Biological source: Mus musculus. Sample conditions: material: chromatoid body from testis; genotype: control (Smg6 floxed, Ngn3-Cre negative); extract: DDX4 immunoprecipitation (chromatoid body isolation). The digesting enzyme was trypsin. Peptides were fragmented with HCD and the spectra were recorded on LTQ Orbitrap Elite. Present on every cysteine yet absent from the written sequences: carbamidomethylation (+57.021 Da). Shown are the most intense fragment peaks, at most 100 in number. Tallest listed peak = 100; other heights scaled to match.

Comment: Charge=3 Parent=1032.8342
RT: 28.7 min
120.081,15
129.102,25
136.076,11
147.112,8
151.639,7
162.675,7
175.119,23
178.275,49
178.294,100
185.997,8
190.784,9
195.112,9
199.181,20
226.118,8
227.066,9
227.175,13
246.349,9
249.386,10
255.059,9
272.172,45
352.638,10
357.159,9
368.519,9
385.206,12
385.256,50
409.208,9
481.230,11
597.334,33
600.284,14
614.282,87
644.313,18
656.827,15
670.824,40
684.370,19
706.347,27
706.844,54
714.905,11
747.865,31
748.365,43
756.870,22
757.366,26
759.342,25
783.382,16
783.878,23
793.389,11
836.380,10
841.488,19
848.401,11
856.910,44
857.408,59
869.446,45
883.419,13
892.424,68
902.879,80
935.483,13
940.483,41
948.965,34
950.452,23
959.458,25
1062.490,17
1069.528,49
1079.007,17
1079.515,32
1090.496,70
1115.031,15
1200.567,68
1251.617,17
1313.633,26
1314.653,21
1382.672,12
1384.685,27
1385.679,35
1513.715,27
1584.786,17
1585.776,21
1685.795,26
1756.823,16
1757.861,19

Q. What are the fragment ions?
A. 175.119 = y1+, 272.172 = y2+, 385.256 = y3+, 597.334 = y5+, 684.370 = y6+, 869.446 = y8+, 940.483 = y9+, 1069.528 = y10+, 1200.567 = y11+, 1384.685 = y13+, 1513.715 = y14+, 757.366 = y14++, 644.313 = b5+, 759.342 = b6+, 959.458 = b8+, 1090.496 = b9+, 614.282 = b10++, 670.824 = b11++, 706.347 = b12++, 756.870 = b13++, 856.910 = b15++, 892.424 = b16++, 948.965 = b17++, 1079.007 = b19++, 747.865 = b13-H2O++, 783.382 = b14-H2O++, 783.878 = b14-NH3++, 848.401 = b15-NH3++, 883.419 = b16-H2O++, 385.206 = int(AEAL), 748.365 = b13-H2O++ isotope, 857.408 = b15++ isotope, 1079.515 = b19++ isotope, 1385.679 = y13+ isotope

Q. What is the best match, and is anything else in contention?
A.
1. WRVSDDTVMHLATAEALMEAGQSPDLPR	99%